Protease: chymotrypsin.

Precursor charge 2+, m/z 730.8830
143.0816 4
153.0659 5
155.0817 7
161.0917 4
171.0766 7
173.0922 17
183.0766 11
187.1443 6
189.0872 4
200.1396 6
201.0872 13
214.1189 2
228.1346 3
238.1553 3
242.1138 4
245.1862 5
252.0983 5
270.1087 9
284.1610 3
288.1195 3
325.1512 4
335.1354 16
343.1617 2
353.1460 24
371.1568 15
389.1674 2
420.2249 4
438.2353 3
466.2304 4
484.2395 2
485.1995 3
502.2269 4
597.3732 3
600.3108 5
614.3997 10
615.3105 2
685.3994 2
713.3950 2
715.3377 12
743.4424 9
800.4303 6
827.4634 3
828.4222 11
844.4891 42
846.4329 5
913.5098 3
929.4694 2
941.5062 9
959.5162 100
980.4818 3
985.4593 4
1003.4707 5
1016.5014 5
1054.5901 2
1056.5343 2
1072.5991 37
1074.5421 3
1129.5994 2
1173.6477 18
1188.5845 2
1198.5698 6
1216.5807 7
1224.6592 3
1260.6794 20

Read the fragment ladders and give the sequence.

At charge 2+, a precursor m/z of 730.8830 gives a neutral mass of 1459.751 Da.

y-ion series, C-terminus onward, starting at 19.018 (water plus a proton):
y2 245.1862: +226.1684 = possibly L/I + L/I
y(n) 614.3997: +369.2135 = an unresolved gap
y(n) 743.4424: +129.0427 = E
y(n) 844.4891: +101.0467 = T
y(n) 959.5162: +115.0271 = D
y(n) 1072.5991: +113.0829 = L/I
y(n) 1173.6477: +101.0486 = T
y(n) 1260.6794: +87.0317 = S
Going from the last y ion to the whole peptide (MH+): 200.08 = a mass that would fit A + E

b ions read from the N-terminal end; the starting point is a proton (1.007):
b2 201.0872: +200.0799 = a mass that would fit A + E
b3 288.1195: +87.0323 = S
b4 389.1674: +101.0479 = T
b(n) 1003.4707: +614.3033 = an unresolved gap
b(n) 1216.5807: +213.1100 = a mass that would fit G + R, or N + V
Gap from the last b ion to MH+ - H2O: 226.17 = possibly L/I + L/I

The complement of y 614.3997 lies 156.10 from b 1003.4707: R

The steps fix <gap 200.0799>STLDTER<gap 213.1100><gap 226.1684>, where a mass stands for residues that they leave open. Mass does not tell L from I, so L stands for either.

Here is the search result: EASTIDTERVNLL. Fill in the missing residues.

EA accounts for the 200.0799 gap (calc. 200.080).
VN accounts for the 213.1100 gap (calc. 213.111).
LL accounts for the 226.1684 gap (calc. 226.168).
Total: 1459.752 Da calculated, 1459.751 Da from the precursor.

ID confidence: confident
What each peak is:
int. ST-CO	161.09
int. ST-H2O	171.08
a2	173.09
b2-H2O	183.08
int. ST	189.09
int. NL-CO	200.14
b2	201.09
int. VN	214.12
int. NL	228.13
y2	245.19
b3-H2O	270.11
b3	288.12
b4-H2O	371.16
b4	389.17
b5-H2O	484.24
int. DTER	502.23
y5-NH3	597.37
y5	614.40
y6	743.44
y7-NH3	827.46
y7	844.49
y8-H2O	941.51
y8	959.52
b9-H2O	985.46
b9	1003.47
y9-H2O	1054.59
y9	1072.60
y10	1173.65
a11	1188.58
b11-H2O	1198.57
b11	1216.58
y11	1260.68